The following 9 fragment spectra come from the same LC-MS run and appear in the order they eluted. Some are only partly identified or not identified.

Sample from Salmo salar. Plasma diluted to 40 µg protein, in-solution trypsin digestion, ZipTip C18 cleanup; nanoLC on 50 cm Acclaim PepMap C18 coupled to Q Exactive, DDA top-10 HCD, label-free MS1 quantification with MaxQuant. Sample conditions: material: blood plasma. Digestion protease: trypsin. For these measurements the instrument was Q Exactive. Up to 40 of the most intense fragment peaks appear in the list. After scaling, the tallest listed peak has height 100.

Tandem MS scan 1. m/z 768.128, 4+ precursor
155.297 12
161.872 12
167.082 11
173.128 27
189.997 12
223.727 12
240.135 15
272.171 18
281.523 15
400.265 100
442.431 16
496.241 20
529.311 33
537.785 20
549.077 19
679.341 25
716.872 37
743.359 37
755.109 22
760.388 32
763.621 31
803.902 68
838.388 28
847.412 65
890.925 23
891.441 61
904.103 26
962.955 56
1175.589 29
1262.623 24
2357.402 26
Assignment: VTGTHFKPSTSGSSSSSGLSTGSGTKDEPRK at M+2
Confidence in the match: strong
Lower-ranked matches: -
Modified residues: none
Bonds covered: 12 of 30
Residues whose order the peaks leave open: V1-H5, F6-S11, G12-S13, G18-L19, G22-D27, P29-K31
Peaks accounted for:
155.297 12 unknown
161.872 12 unknown
167.082 11 unknown
173.128 27 a2+
189.997 12 unknown
223.727 12 unknown
240.135 15 b3-H2O+
272.171 18 unknown
281.523 15 unknown
400.265 100 y3+
442.431 16 unknown
496.241 20 b5+
529.311 33 y4+
537.785 20 y10++
549.077 19 unknown
679.341 25 y13-H2O++
716.872 37 y14++
743.359 37 unknown
755.109 22 unknown
760.388 32 y15++
763.621 31 unknown
803.902 68 y16++
838.388 28 b18-NH3++
847.412 65 y17++
890.925 23 y18++
891.441 61 unknown
904.103 26 unknown
962.955 56 y20++
1175.589 29 y11+
1262.623 24 y12+
2357.402 26 unknown

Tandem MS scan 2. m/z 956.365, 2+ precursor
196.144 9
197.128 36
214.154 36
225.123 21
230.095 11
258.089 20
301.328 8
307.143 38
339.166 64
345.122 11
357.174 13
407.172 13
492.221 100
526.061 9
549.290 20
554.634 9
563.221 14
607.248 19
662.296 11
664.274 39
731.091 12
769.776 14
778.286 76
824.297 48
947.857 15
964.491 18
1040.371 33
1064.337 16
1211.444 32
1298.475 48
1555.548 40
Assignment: QLDPC(+57.02)SGNTDC(+57.02)GN(+0.98)GQC(+57.02)K
Confidence in the match: very strong
Lower-ranked matches: -
Modified residues: carbamidomethylation on C5, carbamidomethylation on C11, deamidation on N13 and carbamidomethylation on C16
Bonds covered: 9 of 16
Residues whose order the peaks leave open: Q1-D3, P4-C5, G7-N8, T9-D10, G14-Q15, C16-K17
Peaks accounted for:
196.144 9 unknown
197.128 36 unknown
214.154 36 a2+
225.123 21 b2-NH3+
230.095 11 internal PC(+57.02)-CO
258.089 20 internal PC(+57.02)
301.328 8 unknown
307.143 38 y2+
339.166 64 b3-H2O+
345.122 11 internal PC(+57.02)S
357.174 13 b3+
407.172 13 unknown
492.221 100 y4+
526.061 9 unknown
549.290 20 unknown
554.634 9 unknown
563.221 14 unknown
607.248 19 y5+
662.296 11 unknown
664.274 39 y6+
731.091 12 unknown
769.776 14 y14-NH3++
778.286 76 y14++
824.297 48 y7+
947.857 15 precursor-NH3++
964.491 18 unknown
1040.371 33 y9+
1064.337 16 unknown
1211.444 32 y11+
1298.475 48 y12+
1555.548 40 y14+

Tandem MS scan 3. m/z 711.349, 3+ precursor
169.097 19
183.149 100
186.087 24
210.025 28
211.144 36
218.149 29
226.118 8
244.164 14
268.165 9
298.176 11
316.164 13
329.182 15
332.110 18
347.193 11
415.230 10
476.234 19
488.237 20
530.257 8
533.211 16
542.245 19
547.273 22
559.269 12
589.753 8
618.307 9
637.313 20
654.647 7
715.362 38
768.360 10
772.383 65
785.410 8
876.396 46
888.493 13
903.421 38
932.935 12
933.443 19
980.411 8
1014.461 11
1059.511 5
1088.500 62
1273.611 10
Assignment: VAPLSEDFK(+57.02)GQMGPAAEEAK
Confidence in the match: moderate
Lower-ranked matches: -
Peaks accounted for:
169.097 19 internal AP
183.149 100 internal PL-CO
186.087 24 internal GQ
210.025 28 unknown
211.144 36 internal PL
218.149 29 y2+
226.118 8 internal GPA
244.164 14 unknown
268.165 9 b3+
298.176 11 internal PLS
316.164 13 unknown
329.182 15 y3-H2O+
332.110 18 internal SED
347.193 11 y3+
415.230 10 unknown
476.234 19 y4+
488.237 20 unknown
530.257 8 unknown
533.211 16 unknown
542.245 19 internal PLSED
547.273 22 y5+
559.269 12 unknown
589.753 8 unknown
618.307 9 y6+
637.313 20 y12++
654.647 7 y18+++
715.362 38 y7+
768.360 10 y14++
772.383 65 y8+
785.410 8 unknown
876.396 46 y16++
888.493 13 unknown
903.421 38 y9+
932.935 12 y17++
933.443 19 y17++ isotope
980.411 8 unknown
1014.461 11 y10-NH3+
1059.511 5 unknown
1088.500 62 y11+
1273.611 10 y12+

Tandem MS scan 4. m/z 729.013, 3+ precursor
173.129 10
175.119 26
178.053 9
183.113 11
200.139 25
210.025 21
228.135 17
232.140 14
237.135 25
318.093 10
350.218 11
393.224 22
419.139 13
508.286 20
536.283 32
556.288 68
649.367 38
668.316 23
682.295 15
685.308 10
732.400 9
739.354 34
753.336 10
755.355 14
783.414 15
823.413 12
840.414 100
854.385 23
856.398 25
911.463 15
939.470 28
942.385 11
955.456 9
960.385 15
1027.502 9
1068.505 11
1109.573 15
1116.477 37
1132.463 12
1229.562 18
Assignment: VTMEHSGM(+15.99)SVGLVTAC(+57.02)LYGR at M+1
Confidence in the match: moderate
Lower-ranked matches: VTM(+15.99)EHSGMSVGLVTAC(+57.02)LYGR at M+1 - very weak
Same sequence; the site is what is uncertain.
Peaks accounted for (first sequence):
173.129 10 a2+
175.119 26 y1+
178.053 9 unknown
183.113 11 b2-H2O+
200.139 25 unknown
210.025 21 unknown
228.135 17 unknown
232.140 14 y2+
237.135 25 unknown
318.093 10 unknown
350.218 11 unknown
393.224 22 unknown
419.139 13 unknown
508.286 20 y4+
536.283 32 unknown
556.288 68 unknown
649.367 38 unknown
668.316 23 y5+
682.295 15 unknown
685.308 10 unknown
732.400 9 unknown
739.354 34 y6+
753.336 10 unknown
755.355 14 unknown
783.414 15 unknown
823.413 12 unknown
840.414 100 unknown
854.385 23 unknown
856.398 25 unknown
911.463 15 unknown
939.470 28 y8+
942.385 11 unknown
955.456 9 unknown
960.385 15 unknown
1027.502 9 unknown
1068.505 11 unknown
1109.573 15 y10+
1116.477 37 unknown
1132.463 12 b11+
1229.562 18 unknown

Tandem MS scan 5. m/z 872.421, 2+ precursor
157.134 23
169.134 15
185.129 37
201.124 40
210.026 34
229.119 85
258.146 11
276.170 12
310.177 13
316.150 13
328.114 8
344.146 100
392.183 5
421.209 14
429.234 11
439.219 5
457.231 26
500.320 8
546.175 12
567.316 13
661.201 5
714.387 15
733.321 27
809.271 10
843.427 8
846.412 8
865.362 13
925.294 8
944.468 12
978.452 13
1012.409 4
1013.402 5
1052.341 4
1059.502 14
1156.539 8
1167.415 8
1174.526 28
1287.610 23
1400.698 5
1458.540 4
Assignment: (+27.99)-SIDLLDDTEFKEYK
Confidence in the match: weak
Lower-ranked matches: S(+27.99)IDLLDDTEFKEYK - very weak
Same sequence; the site is what is uncertain.
Peaks accounted for (first sequence):
157.134 23 unknown
169.134 15 unknown
185.129 37 unknown
201.124 40 a2+
210.026 34 unknown
229.119 85 b2+
258.146 11 internal KE
276.170 12 internal FK
310.177 13 y2+
316.150 13 a3+
328.114 8 unknown
344.146 100 b3+
392.183 5 unknown
421.209 14 y3-H2O+
429.234 11 a4+
439.219 5 y3+
457.231 26 b4+
500.320 8 unknown
546.175 12 unknown
567.316 13 y4+
661.201 5 unknown
714.387 15 y5+
733.321 27 unknown
809.271 10 unknown
843.427 8 y6+
846.412 8 unknown
865.362 13 unknown
925.294 8 unknown
944.468 12 y7+
978.452 13 unknown
1012.409 4 unknown
1013.402 5 unknown
1052.341 4 unknown
1059.502 14 y8+
1156.539 8 unknown
1167.415 8 unknown
1174.526 28 y9+
1287.610 23 y10+
1400.698 5 y11+
1458.540 4 unknown

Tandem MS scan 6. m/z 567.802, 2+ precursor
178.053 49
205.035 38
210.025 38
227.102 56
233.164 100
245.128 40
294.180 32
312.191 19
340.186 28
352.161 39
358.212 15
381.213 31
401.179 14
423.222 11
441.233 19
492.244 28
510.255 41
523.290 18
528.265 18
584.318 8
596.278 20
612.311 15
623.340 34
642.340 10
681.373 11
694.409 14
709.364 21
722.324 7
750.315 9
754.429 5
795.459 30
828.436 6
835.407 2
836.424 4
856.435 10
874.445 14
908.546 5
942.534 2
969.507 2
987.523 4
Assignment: FIVDHPFLF
Confidence in the match: strong
Lower-ranked matches: -
Modified residues: none
Bonds covered: 6 of 8
Residues whose order the peaks leave open: V3-H5
Peaks accounted for:
178.053 49 unknown
205.035 38 unknown
210.025 38 unknown
227.102 56 unknown
233.164 100 a2+
245.128 40 unknown
294.180 32 unknown
312.191 19 unknown
340.186 28 unknown
352.161 39 internal VDH
358.212 15 internal PFL
381.213 31 unknown
401.179 14 unknown
423.222 11 unknown
441.233 19 unknown
492.244 28 unknown
510.255 41 unknown
523.290 18 y4+
528.265 18 unknown
584.318 8 a5+
596.278 20 unknown
612.311 15 b5+
623.340 34 unknown
642.340 10 unknown
681.373 11 a6+
694.409 14 unknown
709.364 21 b6+
722.324 7 unknown
750.315 9 unknown
754.429 5 unknown
795.459 30 unknown
828.436 6 a7+
835.407 2 unknown
836.424 4 unknown
856.435 10 b7+
874.445 14 y7+
908.546 5 unknown
942.534 2 unknown
969.507 2 b8+
987.523 4 y8+

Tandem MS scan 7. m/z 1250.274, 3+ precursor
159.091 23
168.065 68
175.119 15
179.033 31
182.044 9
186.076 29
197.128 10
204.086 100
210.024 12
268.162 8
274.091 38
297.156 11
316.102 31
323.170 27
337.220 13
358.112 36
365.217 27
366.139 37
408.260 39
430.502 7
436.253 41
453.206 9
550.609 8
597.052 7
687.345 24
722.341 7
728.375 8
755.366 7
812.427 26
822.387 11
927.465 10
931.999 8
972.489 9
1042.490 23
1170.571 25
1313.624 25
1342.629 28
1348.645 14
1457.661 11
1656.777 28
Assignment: APPGIPVYQQAPLQDDVWEALDGDKDDFLVYDR at M+3
Confidence in the match: moderate
Lower-ranked matches: -
Peaks accounted for:
159.091 23 Imm-W
168.065 68 unknown
175.119 15 y1+
179.033 31 unknown
182.044 9 unknown
186.076 29 unknown
197.128 10 unknown
204.086 100 unknown
210.024 12 unknown
268.162 8 unknown
274.091 38 unknown
297.156 11 internal QAP
316.102 31 unknown
323.170 27 b4+
337.220 13 unknown
358.112 36 unknown
365.217 27 internal PPGI
366.139 37 unknown
408.260 39 a5+
430.502 7 unknown
436.253 41 b5+
453.206 9 y3+
550.609 8 unknown
597.052 7 unknown
687.345 24 internal PVYQQA
722.341 7 unknown
728.375 8 unknown
755.366 7 unknown
812.427 26 y6+
822.387 11 unknown
927.465 10 y7+
931.999 8 unknown
972.489 9 unknown
1042.490 23 y8+
1170.571 25 y9+
1313.624 25 unknown
1342.629 28 y11+
1348.645 14 unknown
1457.661 11 y12+
1656.777 28 unknown

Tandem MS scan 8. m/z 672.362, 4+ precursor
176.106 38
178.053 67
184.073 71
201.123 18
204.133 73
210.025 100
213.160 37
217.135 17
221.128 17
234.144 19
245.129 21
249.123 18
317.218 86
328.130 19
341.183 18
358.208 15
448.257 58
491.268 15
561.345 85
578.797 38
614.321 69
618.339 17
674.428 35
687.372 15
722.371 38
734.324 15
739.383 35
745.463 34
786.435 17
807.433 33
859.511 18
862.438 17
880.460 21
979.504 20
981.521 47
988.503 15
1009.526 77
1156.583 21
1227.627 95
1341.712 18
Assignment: FTVNRPFFFAIVEGNSNAILMLGK at M+1
Confidence in the match: strong
Lower-ranked matches: -
Modified residues: none
Bonds covered: 12 of 23
Residues whose order the peaks leave open: F1-T2, V3-R5, P6-F8, I11-S16, G23-K24
Peaks accounted for:
176.106 38 unknown
178.053 67 unknown
184.073 71 unknown
201.123 18 internal TV
204.133 73 y2+
210.025 100 unknown
213.160 37 internal IV
217.135 17 internal PF-CO
221.128 17 a2+
234.144 19 unknown
245.129 21 internal PF
249.123 18 b2+
317.218 86 y3+
328.130 19 unknown
341.183 18 unknown
358.208 15 unknown
448.257 58 y4+
491.268 15 unknown
561.345 85 y5+
578.797 38 b9++
614.321 69 b10++
618.339 17 b5+
674.428 35 y6+
687.372 15 unknown
722.371 38 unknown
734.324 15 unknown
739.383 35 unknown
745.463 34 y7+
786.435 17 unknown
807.433 33 unknown
859.511 18 y8+
862.438 17 unknown
880.460 21 unknown
979.504 20 unknown
981.521 47 unknown
988.503 15 unknown
1009.526 77 b8+
1156.583 21 b9+
1227.627 95 b10+
1341.712 18 unknown

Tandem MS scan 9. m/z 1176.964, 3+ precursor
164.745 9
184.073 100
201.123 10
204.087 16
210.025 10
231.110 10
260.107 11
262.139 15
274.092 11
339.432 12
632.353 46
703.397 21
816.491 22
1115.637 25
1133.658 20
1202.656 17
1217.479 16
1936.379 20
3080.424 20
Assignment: VITAVGNTIQDVIEVDDDLTTLSEVALASGLLDK at M+1
Confidence in the match: weak
Lower-ranked matches: -
Peaks accounted for:
164.745 9 unknown
184.073 100 unknown
201.123 10 unknown
204.087 16 unknown
210.025 10 unknown
231.110 10 unknown
260.107 11 unknown
262.139 15 y2+
274.092 11 unknown
339.432 12 unknown
632.353 46 y6+
703.397 21 y7+
816.491 22 y8+
1115.637 25 y11+
1133.658 20 unknown
1202.656 17 y12+
1217.479 16 unknown
1936.379 20 unknown
3080.424 20 unknown